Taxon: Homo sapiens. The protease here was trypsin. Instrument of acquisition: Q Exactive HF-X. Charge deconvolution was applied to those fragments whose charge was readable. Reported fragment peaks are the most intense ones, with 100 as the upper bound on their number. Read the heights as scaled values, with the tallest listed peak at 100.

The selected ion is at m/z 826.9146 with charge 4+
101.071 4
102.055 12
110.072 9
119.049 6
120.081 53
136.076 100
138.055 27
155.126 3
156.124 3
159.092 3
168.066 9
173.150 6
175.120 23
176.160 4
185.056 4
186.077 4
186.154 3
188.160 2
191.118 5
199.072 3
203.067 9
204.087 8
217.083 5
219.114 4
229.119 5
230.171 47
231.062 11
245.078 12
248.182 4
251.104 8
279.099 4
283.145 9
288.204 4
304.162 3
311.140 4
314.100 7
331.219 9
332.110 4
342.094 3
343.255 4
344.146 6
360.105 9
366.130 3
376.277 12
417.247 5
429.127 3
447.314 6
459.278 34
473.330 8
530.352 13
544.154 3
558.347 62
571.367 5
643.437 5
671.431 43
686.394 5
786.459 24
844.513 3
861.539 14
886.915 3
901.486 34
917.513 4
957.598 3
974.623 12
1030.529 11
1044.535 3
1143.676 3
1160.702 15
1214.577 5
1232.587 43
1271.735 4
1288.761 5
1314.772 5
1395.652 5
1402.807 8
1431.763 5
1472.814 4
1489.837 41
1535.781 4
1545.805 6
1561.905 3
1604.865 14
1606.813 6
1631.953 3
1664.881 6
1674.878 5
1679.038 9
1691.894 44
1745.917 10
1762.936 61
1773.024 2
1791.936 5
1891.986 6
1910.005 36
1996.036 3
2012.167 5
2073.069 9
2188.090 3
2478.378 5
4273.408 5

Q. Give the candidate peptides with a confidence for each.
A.
1. (+229.16)-TQVIDDESDYFASDSNQWLSK(+229.16)LER 99%

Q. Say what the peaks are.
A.
- Imm-Q, 101.071
- Imm-E, 102.055
- Imm-F, 120.081
- Imm-Y, 136.076
- Imm-W, 159.092
- y1, 175.120
- SD-18 internal, 185.056
- FA-28 internal, 191.118
- ES-18 internal, 199.072
- SD internal, 203.067
- ES internal, 217.083
- FA internal, 219.114
- ID internal, 229.119
- tag ion, 230.171
- DD internal, 231.062
- DE internal, 245.078
- DY-28 internal, 251.104
- DY internal, 279.099
- YF-28 internal, 283.145
- y2, 304.162
- YF internal, 311.140
- DES-18 internal, 314.100
- b1, 331.219
- DES internal, 332.110
- DDE-18 internal, 342.094
- IDD internal, 344.146
- DDE internal, 360.105
- SDY internal, 366.130
- y3, 417.247
- b2, 459.278
- a3, 530.352
- b3, 558.347
- a4, 643.437
- b4, 671.431
- b5, 786.459
- y5-17, 844.513
- y5, 861.539
- b6, 901.486
- y6-17, 957.598
- y6, 974.623
- b7, 1030.529
- y7-17, 1143.676
- y7, 1160.702
- b9-18, 1214.577
- b9, 1232.587
- y8-17, 1271.735
- y8, 1288.761
- b10, 1395.652
- y9, 1402.807
- y10-17, 1472.814
- y10, 1489.837
- y11, 1604.865
- y12-17, 1674.878
- y12, 1691.894
- y13-17, 1745.917
- y13, 1762.936
- y14-18, 1891.986
- y14, 1910.005
- y15, 2073.069
- y16, 2188.090

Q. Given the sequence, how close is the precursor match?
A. Theory gives m/z 826.9148; the error is then -0.2 ppm.

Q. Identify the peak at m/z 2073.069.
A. The peak at m/z 2073.069 belongs to y15, i.e. the last 15 residues (YFASDSNQWLSKLER), charge 1+.

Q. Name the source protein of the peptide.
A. Activating signal cointegrator 1 (TRIP4, Q15650), residues 280 to 303.

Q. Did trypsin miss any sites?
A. 1 (after K21).